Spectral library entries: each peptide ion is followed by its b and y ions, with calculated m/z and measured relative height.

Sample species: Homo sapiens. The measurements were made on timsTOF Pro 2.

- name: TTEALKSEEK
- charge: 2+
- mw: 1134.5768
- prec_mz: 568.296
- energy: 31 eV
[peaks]
  mz 203.103 ab 0.592 ion b2
  mz 276.155 ab 0.302 ion y2
  mz 332.145 ab 0.353 ion b3
  mz 403.182 ab 0.420 ion b4
  mz 405.198 ab 0.323 ion y3
  mz 492.230 ab 0.353 ion y4
  mz 516.266 ab 0.118 ion b5
  mz 620.325 ab 0.588 ion y5
  mz 644.361 ab 0.042 ion b6
  mz 733.409 ab 0.613 ion y6
  mz 804.446 ab 0.445 ion y7
  mz 860.436 ab 0.156 ion b8
  mz 933.489 ab 1.000 ion y8
  mz 989.479 ab 0.340 ion b9
  mz 1034.536 ab 0.319 ion y9
END

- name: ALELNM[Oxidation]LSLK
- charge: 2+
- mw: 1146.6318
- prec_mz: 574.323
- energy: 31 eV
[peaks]
  mz 260.197 ab 0.166 ion y2
  mz 314.171 ab 0.122 ion b3
  mz 347.229 ab 0.122 ion y3
  mz 427.255 ab 0.049 ion b4
  mz 460.313 ab 0.098 ion y4
  mz 541.298 ab 0.080 ion b5
  mz 607.348 ab 0.163 ion y5
  mz 688.333 ab 0.020 ion b6
  mz 721.391 ab 0.480 ion y6
  mz 801.417 ab 0.020 ion b7
  mz 834.475 ab 1.000 ion y7
  mz 888.450 ab 0.066 ion b8
  mz 963.518 ab 0.807 ion y8
  mz 1076.602 ab 0.075 ion y9
END

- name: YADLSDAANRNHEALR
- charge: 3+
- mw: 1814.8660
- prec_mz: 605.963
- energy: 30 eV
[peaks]
  mz 235.108 ab 0.133 ion b2
  mz 350.135 ab 0.157 ion b3
  mz 359.240 ab 0.151 ion y3
  mz 463.219 ab 0.114 ion b4
  mz 488.283 ab 0.094 ion y4
  mz 540.786 ab 0.081 ion y9 2+
  mz 550.251 ab 0.100 ion b5
  mz 576.305 ab 0.269 ion y10 2+
  mz 596.273 ab 0.033 ion b11 2+
  mz 625.342 ab 0.109 ion y5
  mz 633.819 ab 0.170 ion y11 2+
  mz 665.278 ab 0.071 ion b6
  mz 677.335 ab 0.669 ion y12 2+
  mz 733.877 ab 0.383 ion y13 2+
  mz 739.385 ab 0.084 ion y6
  mz 791.390 ab 1.000 ion y14 2+
  mz 821.384 ab 0.054 ion b15 2+
  mz 826.909 ab 0.441 ion y15 2+
END

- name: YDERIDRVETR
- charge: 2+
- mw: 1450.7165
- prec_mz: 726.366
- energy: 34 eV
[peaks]
  mz 276.167 ab 0.674 ion y2
  mz 504.278 ab 0.698 ion y4
  mz 564.241 ab 0.314 ion b4
  mz 660.379 ab 0.512 ion y5
  mz 677.325 ab 1.000 ion b5
  mz 792.352 ab 0.500 ion b6
  mz 948.453 ab 0.558 ion b7
  mz 1047.522 ab 0.291 ion b8
  mz 1176.564 ab 0.732 ion b9
  mz 1277.612 ab 0.244 ion b10
END

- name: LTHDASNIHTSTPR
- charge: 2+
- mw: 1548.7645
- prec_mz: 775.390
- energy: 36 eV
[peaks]
  mz 272.172 ab 0.128 ion y2
  mz 352.198 ab 0.410 ion b3
  mz 373.219 ab 0.667 ion y3
  mz 460.251 ab 0.615 ion y4
  mz 467.225 ab 0.282 ion b4
  mz 538.262 ab 1.000 ion b5
  mz 561.299 ab 0.577 ion y5
  mz 625.294 ab 0.820 ion b6
  mz 698.358 ab 0.603 ion y6
  mz 739.337 ab 0.526 ion b7
  mz 811.442 ab 0.474 ion y7
  mz 852.421 ab 0.628 ion b8
  mz 925.485 ab 0.141 ion y8
  mz 989.480 ab 0.256 ion b9
  mz 1012.517 ab 0.641 ion y9
  mz 1083.554 ab 0.513 ion y10
  mz 1090.528 ab 0.577 ion b10
  mz 1177.560 ab 0.564 ion b11
  mz 1198.581 ab 0.603 ion y11
  mz 1278.607 ab 0.731 ion b12
  mz 1335.640 ab 0.128 ion y12
END

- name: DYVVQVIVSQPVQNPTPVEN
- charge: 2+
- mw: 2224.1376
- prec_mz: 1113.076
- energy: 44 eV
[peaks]
  mz 279.098 ab 0.524 ion b2
  mz 378.166 ab 0.619 ion b3
  mz 458.225 ab 1.000 ion y4
  mz 477.234 ab 0.560 ion b4
  mz 605.293 ab 0.560 ion b5
  mz 656.325 ab 0.738 ion y6
  mz 704.361 ab 0.810 ion b6
  mz 770.368 ab 0.821 ion y7
  mz 817.445 ab 0.333 ion b7
  mz 898.427 ab 0.667 ion y8
  mz 916.514 ab 0.702 ion b8
  mz 1003.546 ab 0.274 ion b9
  mz 1094.548 ab 0.417 ion y10
  mz 1131.604 ab 0.548 ion b10
  mz 1222.606 ab 0.607 ion y11
  mz 1309.638 ab 0.560 ion y12
  mz 1408.707 ab 0.262 ion y13
  mz 1521.791 ab 0.131 ion y14
  mz 1569.827 ab 0.417 ion b14
END

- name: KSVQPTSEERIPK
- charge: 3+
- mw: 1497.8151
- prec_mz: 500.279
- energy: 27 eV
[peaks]
  mz 244.166 ab 0.211 ion y2
  mz 357.250 ab 0.335 ion y3
  mz 364.701 ab 0.299 ion b7 2+
  mz 443.261 ab 0.390 ion b4
  mz 480.261 ab 0.303 ion y8 2+
  mz 513.351 ab 0.191 ion y4
  mz 528.788 ab 1.000 ion y9 2+
  mz 540.314 ab 0.371 ion b5
  mz 571.794 ab 0.398 ion b10 2+
  mz 592.817 ab 0.231 ion y10 2+
  mz 628.336 ab 0.554 ion b11 2+
  mz 642.351 ab 0.239 ion y11 2+
  mz 642.393 ab 0.223 ion y5
  mz 685.867 ab 0.486 ion y12 2+
  mz 728.394 ab 0.127 ion b7
  mz 771.436 ab 0.195 ion y6
  mz 857.436 ab 0.159 ion b8
  mz 858.468 ab 0.956 ion y7
  mz 959.516 ab 0.450 ion y8
  mz 986.479 ab 0.104 ion b9
  mz 1056.568 ab 0.442 ion y9
  mz 1184.627 ab 0.104 ion y10
END

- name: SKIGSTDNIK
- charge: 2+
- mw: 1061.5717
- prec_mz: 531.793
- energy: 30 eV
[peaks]
  mz 329.218 ab 0.402 ion b3
  mz 489.267 ab 0.287 ion y4
  mz 590.314 ab 0.247 ion y5
  mz 677.346 ab 0.057 ion y6
  mz 689.346 ab 0.195 ion b7
  mz 734.368 ab 0.776 ion y7
  mz 803.389 ab 0.178 ion b8
  mz 847.452 ab 1.000 ion y8
  mz 916.473 ab 0.707 ion b9
END

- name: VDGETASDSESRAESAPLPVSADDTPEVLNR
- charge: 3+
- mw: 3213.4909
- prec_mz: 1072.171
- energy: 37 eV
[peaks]
  mz 401.167 ab 0.556 ion b4
  mz 706.854 ab 1.000 ion y13 2+
  mz 727.410 ab 0.825 ion y6
  mz 811.923 ab 0.698 ion y15 2+
  mz 999.966 ab 0.873 ion b20 2+
  mz 1244.552 ab 0.381 ion b25 2+
  mz 1592.667 ab 0.159 ion b16
END

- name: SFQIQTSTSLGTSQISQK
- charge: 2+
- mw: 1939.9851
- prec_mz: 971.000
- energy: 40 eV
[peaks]
  mz 362.203 ab 0.384 ion y3
  mz 363.166 ab 0.712 ion b3
  mz 475.287 ab 0.712 ion y4
  mz 603.346 ab 0.397 ion y5
  mz 705.357 ab 0.740 ion b6
  mz 848.447 ab 0.315 ion y8
  mz 893.436 ab 0.466 ion b8
  mz 961.531 ab 1.000 ion y9
  mz 1048.563 ab 0.137 ion y10
  mz 1093.552 ab 0.904 ion b10
  mz 1150.574 ab 0.137 ion b11
  mz 1236.643 ab 0.493 ion y12
  mz 1337.691 ab 0.370 ion y13
  mz 1338.654 ab 0.356 ion b13
  mz 1465.749 ab 0.521 ion y14
  mz 1579.796 ab 0.493 ion b15
END

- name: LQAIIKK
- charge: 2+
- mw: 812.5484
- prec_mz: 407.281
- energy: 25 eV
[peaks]
  mz 242.150 ab 0.219 ion b2
  mz 275.208 ab 0.248 ion y2
  mz 313.187 ab 0.132 ion b3
  mz 388.292 ab 0.430 ion y3
  mz 426.271 ab 0.172 ion b4
  mz 501.376 ab 0.139 ion y4
  mz 539.355 ab 0.119 ion b5
  mz 572.413 ab 1.000 ion y5
  mz 667.450 ab 0.033 ion b6
  mz 700.472 ab 0.801 ion y6
END

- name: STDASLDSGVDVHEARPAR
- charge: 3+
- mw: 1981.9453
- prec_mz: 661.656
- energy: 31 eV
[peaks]
  mz 304.114 ab 0.192 ion b3
  mz 343.209 ab 0.142 ion y3
  mz 375.151 ab 0.110 ion b4
  mz 462.183 ab 0.324 ion b5
  mz 468.262 ab 0.194 ion y8 2+
  mz 499.310 ab 0.117 ion y4
  mz 525.776 ab 0.185 ion y9 2+
  mz 570.347 ab 0.177 ion y5
  mz 575.267 ab 0.222 ion b6
  mz 575.310 ab 0.244 ion y10 2+
  mz 603.821 ab 0.374 ion y11 2+
  mz 647.337 ab 0.334 ion y12 2+
  mz 690.294 ab 0.177 ion b7
  mz 704.850 ab 0.723 ion y13 2+
  mz 761.392 ab 0.456 ion y14 2+
  mz 777.326 ab 0.160 ion b8
  mz 804.908 ab 0.803 ion y15 2+
  mz 840.427 ab 0.259 ion y16 2+
  mz 869.406 ab 0.025 ion b17 2+
  mz 897.940 ab 1.000 ion y17 2+
  mz 904.924 ab 0.155 ion b18 2+
  mz 935.517 ab 0.027 ion y8
  mz 948.464 ab 0.097 ion y18 2+
  mz 1050.544 ab 0.125 ion y9
  mz 1284.570 ab 0.115 ion b13
END

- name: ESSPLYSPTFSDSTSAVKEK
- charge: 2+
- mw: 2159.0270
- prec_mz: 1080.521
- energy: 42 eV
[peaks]
  mz 404.250 ab 1.000 ion y3
  mz 677.314 ab 0.333 ion b6
  mz 764.346 ab 0.483 ion b7
  mz 1051.527 ab 0.264 ion y10
  mz 1396.695 ab 0.471 ion y13
  mz 1483.728 ab 0.149 ion y14
END